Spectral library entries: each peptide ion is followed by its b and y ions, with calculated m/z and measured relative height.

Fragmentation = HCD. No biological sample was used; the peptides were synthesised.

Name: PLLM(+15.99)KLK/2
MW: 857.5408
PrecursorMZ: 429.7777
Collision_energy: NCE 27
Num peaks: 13
147.113 368 y1
211.144 572 b2
260.197 102 y2
324.228 79 b3
356.725 49 b6++
381.251 107 y6++
388.292 105 y3
471.264 56 b4
535.327 164 y4
599.359 136 b5
648.411 999 y5
712.443 115 b6
761.495 564 y6

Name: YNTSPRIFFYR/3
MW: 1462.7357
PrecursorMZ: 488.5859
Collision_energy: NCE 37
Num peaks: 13
175.119 603 y1
278.114 143 b2
338.182 139 y2
379.161 16 b3
451.256 26 y6++
485.251 216 y3
499.782 624 y7++
543.298 366 y8++
593.822 863 y9++
632.319 334 y4
650.844 999 y10++
745.403 322 y5
1126.568 41 b9

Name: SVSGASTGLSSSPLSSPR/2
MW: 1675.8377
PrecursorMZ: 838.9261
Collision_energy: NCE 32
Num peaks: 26
175.119 25 y1
187.108 172 b2
272.172 153 y2
274.140 44 b3
331.161 52 b4
359.204 134 y3
402.198 78 b5
446.236 138 y4
489.230 19 b6
559.320 20 y5
590.278 15 b7
594.815 10 y12++
647.299 19 b8
656.373 447 y6
743.405 290 y7
760.384 20 b9
795.410 10 y17++
830.437 432 y8
917.469 999 y9
1030.553 296 y10
1087.574 783 y11
1188.622 513 y12
1275.654 597 y13
1346.691 72 y14
1403.713 101 y15
1490.745 167 y16

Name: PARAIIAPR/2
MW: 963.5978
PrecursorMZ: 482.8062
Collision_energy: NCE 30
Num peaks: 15
169.097 180 b2
175.119 719 y1
272.172 196 y2
325.198 282 b3
343.209 174 y3
396.235 59 b4
398.761 162 y7++
434.280 75 y8++
456.293 223 y4
509.319 63 b5
569.377 274 y5
622.404 305 b6
640.414 703 y6
693.441 999 b7
790.493 145 b8

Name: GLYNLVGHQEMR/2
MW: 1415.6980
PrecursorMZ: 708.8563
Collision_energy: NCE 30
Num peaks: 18
171.113 59 b2
175.119 134 y1
306.159 170 y2
334.176 88 b3
428.708 22 y7++
435.202 62 y3
448.219 105 b4
485.250 69 y8++
542.272 119 y9++
561.303 99 b5
563.261 109 y4
623.803 271 y10++
757.341 999 y6
856.409 786 y7
969.493 207 y8
1083.536 260 y9
1111.553 60 b10
1246.600 81 y10

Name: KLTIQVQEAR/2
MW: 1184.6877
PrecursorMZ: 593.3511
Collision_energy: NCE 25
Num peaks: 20
175.119 75 y1
242.186 251 b2
246.156 355 y2
343.234 109 b3
365.696 11 y6++
375.199 48 y3
422.238 18 y7++
456.318 125 b4
472.762 17 y8++
503.257 170 y4
529.304 64 y9++
602.326 256 y5
683.445 77 b6
730.384 472 y6
811.504 25 b7
843.468 265 y7
940.546 203 b8
944.516 999 y8
1011.583 37 b9
1057.600 429 y9

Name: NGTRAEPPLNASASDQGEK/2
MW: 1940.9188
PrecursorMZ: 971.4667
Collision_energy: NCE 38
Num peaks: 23
147.113 258 y1
276.155 65 y2
333.177 336 y3
429.220 142 b4
461.235 319 y4
500.258 61 b5
525.770 114 b10++
561.289 93 b11++
576.262 149 y5
629.300 999 b6
663.294 182 y6
726.353 150 b7
734.332 147 y7
821.364 150 y8
892.401 71 y9
936.490 267 b9
1006.444 49 y10
1050.533 232 b10
1121.570 57 b11
1208.602 45 b12
1279.639 41 b13
1313.633 303 y13
1481.698 332 b15

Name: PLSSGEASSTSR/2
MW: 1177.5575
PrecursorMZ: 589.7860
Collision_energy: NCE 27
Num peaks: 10
211.144 429 b2
298.176 143 b3
537.263 94 y5
571.272 141 b6
608.300 141 y6
737.342 67 y7
794.364 107 y8
881.396 241 y9
968.428 999 y10
1081.512 150 y11

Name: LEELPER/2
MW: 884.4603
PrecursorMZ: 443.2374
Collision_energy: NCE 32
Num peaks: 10
175.119 220 y1
243.134 437 b2
257.653 9 y4++
304.162 22 y2
322.174 5 y5++
372.177 153 b3
401.214 516 y3
514.298 346 y4
643.341 999 y5
772.384 426 y6

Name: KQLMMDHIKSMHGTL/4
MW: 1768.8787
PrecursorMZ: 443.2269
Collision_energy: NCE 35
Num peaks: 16
132.102 999 y1
233.150 98 y2
251.146 135 b4++
257.161 108 b2
370.245 390 b3
442.710 133 b7++
443.744 191 y8++
501.285 175 b4
512.274 138 y9++
513.253 69 b13+++
632.326 65 b5
635.308 206 y11++
645.302 97 y6
747.353 198 b6
773.397 170 y7
884.412 96 b7

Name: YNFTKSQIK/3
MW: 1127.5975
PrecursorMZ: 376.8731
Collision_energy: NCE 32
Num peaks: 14
147.113 999 y1
260.197 166 y2
278.114 112 b2
302.195 52 y5++
352.719 113 y6++
388.255 42 y3
425.182 6 b3
426.253 126 y7++
475.287 490 y4
483.274 38 y8++
526.230 8 b4
603.382 209 y5
704.430 233 y6
851.499 19 y7

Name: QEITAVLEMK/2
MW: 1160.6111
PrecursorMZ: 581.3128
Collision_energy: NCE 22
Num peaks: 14
147.113 149 y1
258.108 389 b2
278.153 241 y2
371.193 218 b3
396.220 85 y7++
407.196 193 y3
452.762 254 y8++
520.280 781 y4
619.348 514 y5
642.346 45 b6
690.385 672 y6
791.433 999 y7
904.517 636 y8
1033.560 46 y9

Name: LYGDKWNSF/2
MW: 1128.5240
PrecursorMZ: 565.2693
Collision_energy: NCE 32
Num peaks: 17
166.086 326 y1
253.118 210 y2
277.155 230 b2
334.176 25 b3
367.161 16 y3
439.214 10 b7++
449.203 34 b4
508.727 21 y8++
553.241 77 y4
577.298 20 b5
681.336 96 y5
763.377 62 b6
796.362 61 y6
853.384 999 y7
877.420 99 b7
964.452 74 b8
1016.447 414 y8

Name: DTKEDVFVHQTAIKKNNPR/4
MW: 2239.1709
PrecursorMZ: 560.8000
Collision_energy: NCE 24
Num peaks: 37
175.119 59 y1
217.082 164 b2
250.632 26 y4++
272.172 132 y2
314.680 375 y5++
378.727 131 y6++
386.215 54 y3
418.195 36 b7++
436.249 820 y11+++
469.272 294 y12+++
470.788 68 y8++
474.219 101 b4
500.258 279 y4
518.295 224 y13+++
521.312 414 y9++
536.259 371 b9++
538.282 58 b14+++
551.318 893 y14+++
580.981 262 b15+++
585.341 732 y10++
589.246 291 b5
589.660 328 y15+++
600.288 137 b10++
618.995 79 b16+++
628.353 288 y5
632.674 999 y16+++
650.812 71 b11++
653.871 886 y11++
675.373 487 y17+++
686.331 68 b12++
688.315 196 b6
703.405 236 y12++
742.873 95 b13++
756.448 64 y6
776.939 75 y13++
835.383 184 b7
934.452 114 b8